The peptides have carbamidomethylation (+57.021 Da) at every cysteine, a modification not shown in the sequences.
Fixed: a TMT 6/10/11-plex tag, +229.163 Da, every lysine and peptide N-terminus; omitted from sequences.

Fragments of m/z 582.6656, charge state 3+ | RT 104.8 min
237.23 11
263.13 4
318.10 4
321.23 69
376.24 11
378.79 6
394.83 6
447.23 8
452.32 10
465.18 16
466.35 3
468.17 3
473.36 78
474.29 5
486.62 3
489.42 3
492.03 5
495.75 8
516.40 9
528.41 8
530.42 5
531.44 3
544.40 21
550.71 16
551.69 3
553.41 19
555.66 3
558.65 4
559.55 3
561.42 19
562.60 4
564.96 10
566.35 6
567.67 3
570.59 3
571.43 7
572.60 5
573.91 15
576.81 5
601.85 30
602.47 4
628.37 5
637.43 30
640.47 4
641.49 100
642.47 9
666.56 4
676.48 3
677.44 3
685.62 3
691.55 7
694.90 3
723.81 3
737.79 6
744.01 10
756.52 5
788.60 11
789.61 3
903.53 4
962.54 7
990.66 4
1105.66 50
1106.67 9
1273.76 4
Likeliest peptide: AQVIFDSDPAPK
ID confidence: high, 99%
Mods: only the fixed ones
Theoretical neutral mass: 1744.9765 Da
Precursor error: -0.9 ppm
Matched intensity: 65%
Protein: RNA polymerase II-associated factor 1 homolog (PAF1, Q8N7H5)
Protein positions: 219-230
Organism: Homo sapiens
Observed mass: 1744.975 Da
Residues whose order the peaks leave open: A1-V3, I4-F5, D8-P9
Fragment ions:
y1 376.24
y2 473.36
y2(2+) 237.23
y3 544.40
y5 756.52
y5(2+) 378.79
b3 528.41
b5 788.60
b6 903.53
b6(2+) 452.32
b7 990.66
b9(2+) 601.85
b10 1273.76
b10(2+) 637.43
b10-H2O(2+) 628.37
y4(2+) or b4(2+) 321.23
y8(2+) or b8(2+) 553.41
y4 or b4 641.49
y8 or b8 1105.66
y2 isotope 474.29
b5 isotope 789.61

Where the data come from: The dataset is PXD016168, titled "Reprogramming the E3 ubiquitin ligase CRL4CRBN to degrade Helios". Sample organism: Homo sapiens. Conditions of this sample: run type: fraction series; strain: Jurkat; material: cells; health: T-cell acute lymphoblastic leukemia cell line; time: 4 hours; tmt channels: vehicle (DMSO) x3, ALV1 1 µM, ALV2 1 µM; fraction: 22. Proteins were proteolysed with trypsin. Fragmentation was carried out by CID, with Orbitrap Fusion Lumos as the instrument. Fragments were measured at unit resolution, so match them within 0.5 m/z.